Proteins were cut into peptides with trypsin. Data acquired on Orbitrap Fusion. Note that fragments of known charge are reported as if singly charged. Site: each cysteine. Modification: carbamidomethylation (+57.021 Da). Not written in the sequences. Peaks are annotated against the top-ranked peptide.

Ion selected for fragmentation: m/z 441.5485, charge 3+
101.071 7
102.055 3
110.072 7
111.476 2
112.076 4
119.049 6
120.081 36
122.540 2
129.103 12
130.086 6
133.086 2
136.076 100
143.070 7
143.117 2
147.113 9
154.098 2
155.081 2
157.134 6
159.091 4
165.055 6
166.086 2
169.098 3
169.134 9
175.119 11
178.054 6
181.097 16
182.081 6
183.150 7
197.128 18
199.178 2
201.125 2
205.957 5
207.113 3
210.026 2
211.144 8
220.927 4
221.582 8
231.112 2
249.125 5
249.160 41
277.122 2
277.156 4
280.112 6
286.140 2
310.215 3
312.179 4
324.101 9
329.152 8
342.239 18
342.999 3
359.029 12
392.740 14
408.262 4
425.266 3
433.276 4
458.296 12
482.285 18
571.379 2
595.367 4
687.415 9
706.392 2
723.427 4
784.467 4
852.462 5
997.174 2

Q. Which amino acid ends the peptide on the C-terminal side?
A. Residue: arginine (R).

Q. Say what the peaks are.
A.
y1 175.119
y2 312.179
y3 425.266
y4 482.285
y5 595.367
y6 723.427
y7 852.462
b2 324.101
y6-NH3 706.392
immonium Q 101.071
immonium E 102.055
immonium H 110.072
immonium F 120.081
immonium Y 136.076

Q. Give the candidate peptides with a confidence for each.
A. YCFEQLGLHR
Conf.: 99%

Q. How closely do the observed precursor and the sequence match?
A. We calculate m/z 441.5485, so the error is -0.1 ppm.